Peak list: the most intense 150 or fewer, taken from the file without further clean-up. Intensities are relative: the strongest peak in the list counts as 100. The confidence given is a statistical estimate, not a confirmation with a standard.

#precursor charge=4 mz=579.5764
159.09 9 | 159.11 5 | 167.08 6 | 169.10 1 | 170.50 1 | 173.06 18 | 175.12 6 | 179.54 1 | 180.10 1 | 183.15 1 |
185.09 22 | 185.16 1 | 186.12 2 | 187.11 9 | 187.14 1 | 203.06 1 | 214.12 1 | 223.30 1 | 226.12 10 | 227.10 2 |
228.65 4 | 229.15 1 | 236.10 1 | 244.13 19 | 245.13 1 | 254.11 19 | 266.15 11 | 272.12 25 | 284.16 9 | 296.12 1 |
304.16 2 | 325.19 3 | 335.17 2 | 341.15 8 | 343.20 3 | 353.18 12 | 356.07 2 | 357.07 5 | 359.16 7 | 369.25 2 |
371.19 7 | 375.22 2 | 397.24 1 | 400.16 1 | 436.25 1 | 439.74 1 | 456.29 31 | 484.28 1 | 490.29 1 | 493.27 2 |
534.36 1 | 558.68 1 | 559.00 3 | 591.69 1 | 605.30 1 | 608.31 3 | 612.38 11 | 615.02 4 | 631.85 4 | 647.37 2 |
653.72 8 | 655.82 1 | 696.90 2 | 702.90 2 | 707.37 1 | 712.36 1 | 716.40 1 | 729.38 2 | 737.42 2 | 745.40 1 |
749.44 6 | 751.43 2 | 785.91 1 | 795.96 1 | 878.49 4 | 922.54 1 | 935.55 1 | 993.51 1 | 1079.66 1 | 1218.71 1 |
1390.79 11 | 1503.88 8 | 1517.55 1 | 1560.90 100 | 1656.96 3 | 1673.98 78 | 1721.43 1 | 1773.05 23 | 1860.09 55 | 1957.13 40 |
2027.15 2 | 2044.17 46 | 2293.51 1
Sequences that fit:
1. DGVSPSVIGLKLRDEHGVPLAR - 99%
Elemental formula: C101H171N31O31 | Calculated mass: 2314.2757 Da | Explained intensity: 84% | Cleavages seen: 16 of 21 | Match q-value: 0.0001 | From protein: Small ribosomal subunit protein uS15 (rps15p, A0A060HM48) | Protein positions: 43-64 | Protein's organism: Nitrososphaera viennensis | Measured neutral mass: 2314.276 Da | Residues whose order the peaks leave open: D1-G2, L12-R13, G17-V18, P19-A21
Matched peaks:
159.11 int VS-CO
167.08 int SP-H2O
169.10 int VS-H2O
173.06 b2
175.12 y1
185.09 int SP
187.11 int VS
228.65 y4++
229.15 y4++ isotope
244.13 a3
245.13 a3 isotope
254.11 b3-H2O
266.15 int VSP-H2O
272.12 b3
284.16 int VSP
341.15 b4-H2O
359.16 b4
371.19 int VSPS
375.22 y7++
397.24 int PSVI
439.74 y8++
456.29 y4
591.69 y16+++
612.38 y6
631.85 y11++
749.44 y7
878.49 y8
993.51 y9
1390.79 y12
1503.88 y13
1560.90 y14
1656.96 y15-NH3
1673.98 y15
1773.05 y16
1860.09 y17
1957.13 y18
2027.15 y19-NH3
2044.17 y19

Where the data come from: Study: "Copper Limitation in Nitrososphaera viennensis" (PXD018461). Sampled organism(s): Nitrososphaera viennensis EN76. Experimental condition: strain: EN76; material: cells; treatment: copper limitation (TETA chelator); time: 13 days; extract: TRIzol protein extract. Digestion protease: trypsin. Recorded on Q Exactive Plus. Fragment m/z values are singly charged equivalents where a charge could be assigned, and as recorded otherwise.